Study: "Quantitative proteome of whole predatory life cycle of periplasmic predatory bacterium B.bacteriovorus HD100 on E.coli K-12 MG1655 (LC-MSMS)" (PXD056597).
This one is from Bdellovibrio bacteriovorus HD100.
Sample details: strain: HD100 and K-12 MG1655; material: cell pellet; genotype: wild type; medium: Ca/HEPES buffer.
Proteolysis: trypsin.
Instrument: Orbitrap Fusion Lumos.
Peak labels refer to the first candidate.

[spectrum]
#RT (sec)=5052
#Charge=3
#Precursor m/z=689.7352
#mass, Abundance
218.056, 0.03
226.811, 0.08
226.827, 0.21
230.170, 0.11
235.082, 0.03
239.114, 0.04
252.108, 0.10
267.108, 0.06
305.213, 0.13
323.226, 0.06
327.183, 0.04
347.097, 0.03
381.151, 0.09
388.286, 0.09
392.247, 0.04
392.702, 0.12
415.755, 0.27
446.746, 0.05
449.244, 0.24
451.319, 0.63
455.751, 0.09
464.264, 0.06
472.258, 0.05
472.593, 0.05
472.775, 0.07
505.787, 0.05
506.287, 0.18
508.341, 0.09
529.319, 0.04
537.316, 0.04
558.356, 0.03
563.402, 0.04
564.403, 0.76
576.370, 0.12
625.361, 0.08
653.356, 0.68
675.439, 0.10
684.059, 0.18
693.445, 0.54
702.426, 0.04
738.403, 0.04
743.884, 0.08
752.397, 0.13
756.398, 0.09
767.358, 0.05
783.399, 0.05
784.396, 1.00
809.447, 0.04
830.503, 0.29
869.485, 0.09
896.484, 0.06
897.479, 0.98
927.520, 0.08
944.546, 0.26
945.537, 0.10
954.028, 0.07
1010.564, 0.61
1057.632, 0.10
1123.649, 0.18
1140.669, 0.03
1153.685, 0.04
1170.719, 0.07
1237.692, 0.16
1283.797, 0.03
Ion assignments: 451.319 is y1 +K(+304.21), 564.403 is y2 +L, 693.445 is y3 +E, 830.503 is y4 +H, 415.755 is y4++, 944.546 is y5 +N, 472.775 is y5++, 1057.632 is y6 +I, 529.319 is y6++, 1170.719 is y7 +L, 1283.797 is y8 +I, 392.247 is b1 +(+304.21)-S, 506.287 is b2 +N, 653.356 is b3 +F, 784.396 is b4 +M, 897.479 is b5 +I, 1010.564 is b6 +L, 1123.649 is b7 +I, 1237.692 is b8 +N, 752.397 is b10++ +HE, 675.439 is y3-H2O, 927.520 is y5-NH3, 464.264 is y5-NH3++, 1153.685 is y7-NH3, 743.884 is b10-NH3++, 625.361 is a3, 756.398 is a4, 869.485 is a5, 684.059 is parent-NH3+++, 239.114 is internal-HE-CO, 252.108 is internal-NH, 267.108 is internal-HE, 381.151 is internal-NHE, 305.213 is intact tag
Top hit: (+304.21)-SNFMILINHELK(+304.21)
ID confidence: high, 99%
Elemental formula: C82[13C]14H157N19[15N]4O24S
Calculated mass: 2066.1844 Da
Precursor mass error: -0.3 ppm
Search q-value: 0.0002
From protein: histidine kinase (asgA, Q6MI65)
Residues: 196-207
Protein's organism: Bdellovibrio bacteriovorus
Measured neutral mass: 2066.184 Da